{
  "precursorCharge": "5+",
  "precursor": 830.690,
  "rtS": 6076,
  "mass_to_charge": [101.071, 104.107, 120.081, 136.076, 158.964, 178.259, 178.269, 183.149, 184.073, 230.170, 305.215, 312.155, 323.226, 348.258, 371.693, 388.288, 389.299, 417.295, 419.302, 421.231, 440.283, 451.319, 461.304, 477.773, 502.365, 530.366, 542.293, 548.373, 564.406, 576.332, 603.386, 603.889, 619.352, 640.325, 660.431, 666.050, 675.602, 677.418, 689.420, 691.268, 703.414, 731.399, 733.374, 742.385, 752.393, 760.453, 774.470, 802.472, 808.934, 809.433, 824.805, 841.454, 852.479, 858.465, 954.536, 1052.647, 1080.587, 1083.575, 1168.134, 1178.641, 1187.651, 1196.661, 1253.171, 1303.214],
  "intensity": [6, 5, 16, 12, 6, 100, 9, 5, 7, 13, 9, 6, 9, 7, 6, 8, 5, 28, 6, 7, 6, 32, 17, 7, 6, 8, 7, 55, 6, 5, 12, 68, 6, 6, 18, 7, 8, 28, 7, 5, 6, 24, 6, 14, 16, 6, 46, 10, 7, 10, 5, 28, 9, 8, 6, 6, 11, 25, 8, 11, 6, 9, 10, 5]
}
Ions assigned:
  603.889 y5^2
  451.319 y1
  677.418 y3
  841.454 b8
  1083.575 b10
  660.431 y6^2
  120.081 b2-17^2
  742.385 b7
  1080.587 b17^2
  1253.171 b20^2
  1196.661 b11
  305.215 tag ion
  421.231 b8^2
  477.773 b9^2
  542.293 b10^2
  371.693 b7^2
  954.536 b9
  1187.651 b19^2
  101.071 Q immonium
Possible identities:
- RVAEGTQVLELPFK(+304.21)GDDITMVLILPK(+304.21)PEK(+304.21) (prob. 85%)
Mods: a TMTpro tag on K14, a TMTpro tag on K26 and a TMTpro tag on K29
Share of listed intensity explained: 36%
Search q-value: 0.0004
Protein match: Antithrombin-III (Serpinc1, P32261)
Residues whose order the peaks leave open: R1-Q7, P12-D17, I18-T19, V21-I23, P25-K26, P27-E28

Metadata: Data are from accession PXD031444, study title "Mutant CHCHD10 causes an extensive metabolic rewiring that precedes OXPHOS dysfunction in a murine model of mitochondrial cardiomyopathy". organism=Mus musculus. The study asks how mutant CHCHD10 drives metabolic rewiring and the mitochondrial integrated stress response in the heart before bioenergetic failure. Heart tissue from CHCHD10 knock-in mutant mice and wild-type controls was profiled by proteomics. The sample: material: heart. Cleaved with trypsin. Recorded with HCD fragmentation (instrument: Orbitrap Fusion Lumos).